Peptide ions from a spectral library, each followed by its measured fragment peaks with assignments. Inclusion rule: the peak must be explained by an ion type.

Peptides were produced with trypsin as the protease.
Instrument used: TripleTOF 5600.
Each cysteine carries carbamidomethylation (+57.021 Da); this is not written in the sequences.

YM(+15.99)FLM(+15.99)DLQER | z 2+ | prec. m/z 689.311
1003.516 / 100 "y8-CH4SO" | 1067.530 / 59 "y8" | 743.370 / 42 "y6-CH4SO"
807.366 / 39 "y6" | 920.444 / 29 "y7" | 311.106 / 26 "b2"
660.334 / 19 "y5" | 545.310 / 18 "y4" | 136.079 / 16 "Imm-Y"
458.173 / 13 "b3" | 657.316 / 13 "p-CH4SO²⁺"
Assignment confidence: confident, 99%